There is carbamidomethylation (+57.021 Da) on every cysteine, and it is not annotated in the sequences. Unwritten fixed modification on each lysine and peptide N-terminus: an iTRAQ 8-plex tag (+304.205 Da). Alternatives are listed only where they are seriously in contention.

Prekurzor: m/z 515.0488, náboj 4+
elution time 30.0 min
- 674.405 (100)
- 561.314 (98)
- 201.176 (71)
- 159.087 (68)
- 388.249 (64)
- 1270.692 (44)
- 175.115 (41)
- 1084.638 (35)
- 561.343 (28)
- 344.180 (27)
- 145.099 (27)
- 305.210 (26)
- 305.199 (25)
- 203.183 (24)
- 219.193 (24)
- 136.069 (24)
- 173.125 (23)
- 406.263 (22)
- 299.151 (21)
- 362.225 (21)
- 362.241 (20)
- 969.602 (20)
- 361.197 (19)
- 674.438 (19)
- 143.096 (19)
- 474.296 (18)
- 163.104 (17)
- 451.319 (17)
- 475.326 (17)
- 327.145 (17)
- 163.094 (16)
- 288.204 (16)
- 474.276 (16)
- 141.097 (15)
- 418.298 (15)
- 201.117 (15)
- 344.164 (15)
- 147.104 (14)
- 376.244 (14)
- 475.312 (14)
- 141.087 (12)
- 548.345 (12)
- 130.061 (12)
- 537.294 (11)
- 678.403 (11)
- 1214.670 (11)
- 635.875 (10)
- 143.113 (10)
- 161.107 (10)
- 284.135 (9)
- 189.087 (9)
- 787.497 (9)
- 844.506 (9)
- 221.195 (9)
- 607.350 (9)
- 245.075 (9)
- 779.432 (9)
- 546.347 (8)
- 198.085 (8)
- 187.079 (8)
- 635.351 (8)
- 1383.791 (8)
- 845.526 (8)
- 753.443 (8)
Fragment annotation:
361.20  y2
406.26  b1
474.28  y3
537.29  b2
561.31  y4
607.35  b5++
674.41  y5
787.50  y6
844.51  y7
969.60  b3
1084.64  b4
1270.69  b6
1383.79  b7
Peptide candidates:
#1 TMKDEGIISLWR	99%
Modifications: only the fixed ones; Precursor error: +2.9 ppm; Explained intensity: 29%; Cleavages seen: 10 of 11; Precursor neutral mass: 2056.166 Da

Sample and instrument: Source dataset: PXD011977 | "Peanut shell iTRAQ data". The sample was sourced from Arachis hypogaea. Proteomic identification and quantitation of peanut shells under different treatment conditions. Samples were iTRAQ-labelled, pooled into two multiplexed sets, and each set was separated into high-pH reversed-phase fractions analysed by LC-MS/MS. The protease used was trypsin. Instrument | TripleTOF 5600.